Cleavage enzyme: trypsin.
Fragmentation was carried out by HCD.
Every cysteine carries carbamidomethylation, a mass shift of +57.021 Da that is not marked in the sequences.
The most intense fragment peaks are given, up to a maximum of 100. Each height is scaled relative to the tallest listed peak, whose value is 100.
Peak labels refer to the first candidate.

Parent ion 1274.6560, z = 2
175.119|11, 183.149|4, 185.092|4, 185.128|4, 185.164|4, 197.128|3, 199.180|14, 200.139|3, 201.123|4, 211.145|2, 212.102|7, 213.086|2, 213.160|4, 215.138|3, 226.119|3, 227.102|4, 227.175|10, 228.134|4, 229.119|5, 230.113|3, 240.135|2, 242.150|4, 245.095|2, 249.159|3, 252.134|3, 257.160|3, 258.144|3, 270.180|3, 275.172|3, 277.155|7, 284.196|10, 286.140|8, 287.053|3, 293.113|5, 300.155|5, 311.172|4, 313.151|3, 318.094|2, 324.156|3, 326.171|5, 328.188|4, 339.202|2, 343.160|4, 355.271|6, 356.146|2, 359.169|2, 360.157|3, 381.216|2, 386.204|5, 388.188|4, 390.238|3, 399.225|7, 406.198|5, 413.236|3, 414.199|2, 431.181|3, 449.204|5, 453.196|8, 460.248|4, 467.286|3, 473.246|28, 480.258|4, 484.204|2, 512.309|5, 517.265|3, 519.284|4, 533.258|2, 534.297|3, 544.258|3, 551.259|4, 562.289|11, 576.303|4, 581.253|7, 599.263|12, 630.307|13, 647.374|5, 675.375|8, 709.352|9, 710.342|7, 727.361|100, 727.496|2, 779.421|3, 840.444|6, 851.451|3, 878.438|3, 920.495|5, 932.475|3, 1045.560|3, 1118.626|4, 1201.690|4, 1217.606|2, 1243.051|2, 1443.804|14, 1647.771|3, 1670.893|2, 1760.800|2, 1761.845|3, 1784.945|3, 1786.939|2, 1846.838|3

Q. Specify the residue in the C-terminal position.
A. Lysine (K).

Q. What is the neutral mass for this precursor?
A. Multiplying (m/z − 1.00728) by 2 gives a neutral mass of 2547.297 Da.

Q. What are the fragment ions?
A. 275.172 = y2, 533.258 = y4, 630.307 = y5, 727.361 = y6, 840.444 = y7, 1217.606 = y10, 1647.771 = y14, 227.175 = b2, 284.196 = b3, 512.309 = b5, 675.375 = b6, 257.160 = y2-H2O, 258.144 = y2-NH3, 386.204 = y3-H2O, 709.352 = y6-H2O, 710.342 = y6-NH3, 199.180 = a2, 647.374 = a6, 270.180 = internal IGV, 286.140 = internal GVE, 318.094 = internal SDD, 324.156 = internal PPE, 356.146 = internal PEE, 388.188 = internal EYI-H2O, 390.238 = internal YII, 399.225 = internal IGVE, 406.198 = internal EYI, 449.204 = internal GVEY, 453.196 = internal PPEE, 484.204 = internal PEEQ, 519.284 = internal EYII, 581.253 = internal PPEEQ

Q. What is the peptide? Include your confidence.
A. LIGVEYIISDDIFETLPPEEQK
Est. probability: 0.99
Lower-ranked matches: -

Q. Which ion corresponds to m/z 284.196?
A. m/z 284.196 is labelled b3, which refers to the first 3 residues (LIG), charge 1+.

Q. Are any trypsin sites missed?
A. No missed cleavages.

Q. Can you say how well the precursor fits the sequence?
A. That is an error of -0.8 ppm, since the calculated m/z is 1274.6571.